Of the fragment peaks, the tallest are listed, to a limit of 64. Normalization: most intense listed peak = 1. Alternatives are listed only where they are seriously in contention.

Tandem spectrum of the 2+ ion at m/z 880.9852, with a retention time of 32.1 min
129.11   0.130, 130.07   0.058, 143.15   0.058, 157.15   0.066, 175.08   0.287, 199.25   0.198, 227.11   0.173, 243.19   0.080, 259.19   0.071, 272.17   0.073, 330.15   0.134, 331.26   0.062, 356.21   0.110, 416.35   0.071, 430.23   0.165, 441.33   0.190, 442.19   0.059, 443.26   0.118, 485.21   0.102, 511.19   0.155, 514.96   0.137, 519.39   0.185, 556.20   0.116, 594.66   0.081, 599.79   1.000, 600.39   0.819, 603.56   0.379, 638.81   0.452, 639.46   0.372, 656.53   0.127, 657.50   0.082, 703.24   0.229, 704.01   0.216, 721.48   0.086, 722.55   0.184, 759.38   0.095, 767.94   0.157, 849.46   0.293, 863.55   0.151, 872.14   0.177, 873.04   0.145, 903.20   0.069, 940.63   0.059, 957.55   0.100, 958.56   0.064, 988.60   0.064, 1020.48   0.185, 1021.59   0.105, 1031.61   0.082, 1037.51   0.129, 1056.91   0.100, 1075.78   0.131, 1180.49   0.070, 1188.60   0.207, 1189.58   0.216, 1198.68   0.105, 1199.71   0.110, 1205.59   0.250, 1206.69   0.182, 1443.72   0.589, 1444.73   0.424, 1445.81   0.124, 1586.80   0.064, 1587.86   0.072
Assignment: IIEEAPAPGINPEVRR
ID confidence: 0.99
Other possibilities: none close
Modifications: none | Molecular formula: C77H129N23O24 | Monoisotopic mass: 1759.9581 Da | Explained intensity: 37% | Bond coverage: 9 of 15 | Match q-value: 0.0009 | Species: Mus musculus | Precursor neutral mass: 1759.956 Da
Fragment matches: {"y1-18": 157.15, "y1": 175.08, "a2": 199.25, "b2": 227.11, "b3": 356.21, "y3": 430.23, "b4": 485.21, "y9^2": 519.39, "b5": 556.20, "y11^2": 603.56, "y12^2": 638.81, "y5": 656.53, "y13^2": 703.24, "y14^2": 767.94, "p-18^2": 872.14, "y8": 940.63, "y9-17": 1020.48, "y9-17 isotope": 1021.59, "y9": 1037.51, "y11-17": 1188.60, "y11": 1205.59, "y11 isotope": 1206.69, "b15": 1586.80, "b15 isotope": 1587.86}

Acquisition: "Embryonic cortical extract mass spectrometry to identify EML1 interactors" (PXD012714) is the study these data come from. The sample under study is from Mus musculus. Proteins were subjected to digestion with trypsin. Spectra from Orbitrap Fusion, fragmentation method HCD. Fragment m/z values are accurate only to about 0.5.